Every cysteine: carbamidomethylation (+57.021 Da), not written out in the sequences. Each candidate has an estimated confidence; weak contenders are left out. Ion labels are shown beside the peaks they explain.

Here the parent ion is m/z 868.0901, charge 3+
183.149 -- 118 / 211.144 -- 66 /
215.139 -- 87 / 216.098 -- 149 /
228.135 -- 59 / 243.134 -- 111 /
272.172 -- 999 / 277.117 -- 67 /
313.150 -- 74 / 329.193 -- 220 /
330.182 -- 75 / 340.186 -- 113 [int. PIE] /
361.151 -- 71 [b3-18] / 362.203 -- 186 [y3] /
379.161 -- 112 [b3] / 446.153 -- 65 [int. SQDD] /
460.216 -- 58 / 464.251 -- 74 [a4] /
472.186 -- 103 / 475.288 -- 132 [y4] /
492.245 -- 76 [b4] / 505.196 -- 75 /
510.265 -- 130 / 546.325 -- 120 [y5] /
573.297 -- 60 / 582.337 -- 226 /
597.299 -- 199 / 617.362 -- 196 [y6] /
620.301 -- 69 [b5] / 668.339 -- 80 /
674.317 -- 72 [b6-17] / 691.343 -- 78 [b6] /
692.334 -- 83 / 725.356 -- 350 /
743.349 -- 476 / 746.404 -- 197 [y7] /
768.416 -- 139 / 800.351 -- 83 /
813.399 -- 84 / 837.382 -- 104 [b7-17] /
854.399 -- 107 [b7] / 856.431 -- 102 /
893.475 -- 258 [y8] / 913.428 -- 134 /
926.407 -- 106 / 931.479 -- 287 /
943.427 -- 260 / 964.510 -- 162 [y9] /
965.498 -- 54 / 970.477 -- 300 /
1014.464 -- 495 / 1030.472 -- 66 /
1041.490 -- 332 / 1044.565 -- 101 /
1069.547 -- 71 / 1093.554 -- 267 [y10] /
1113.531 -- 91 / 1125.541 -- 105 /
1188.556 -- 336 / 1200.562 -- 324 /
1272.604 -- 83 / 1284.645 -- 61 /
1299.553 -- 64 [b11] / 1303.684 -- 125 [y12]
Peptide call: YTNIQAYSQDDPIEAFEAAINTK (0.90)
Modifications: none | Chemical formula: C115H172N28O41 | Matched intensity: 26% | Backbone bonds with an ion: 14 of 22 | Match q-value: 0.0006 | Precursor neutral mass: 2601.248 Da | Peptide ends: one end was not made by the enzyme

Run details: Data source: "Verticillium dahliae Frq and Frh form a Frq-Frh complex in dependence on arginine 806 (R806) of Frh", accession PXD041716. Sample species: Verticillium dahliae JR2. Mycelia grown 2 days in simulated xylem medium in light; GFP-trap pull-down; chloroform-methanol extraction; trypsin digestion with RapiGest; StageTip cleanup; LC-MS/MS on Q Exactive HF (HCD); MaxQuant/Perseus label-free analysis. Sample details: strain: JR2; material: mycelium; medium: simulated xylem medium; time: 2 days; extract: GFP pull-down eluate. Digestion of the proteins employed trypsin. MS used: Q Exactive HF. Peaks come from MaxQuant's processed lists, in which most multiply charged fragments are given as 1+.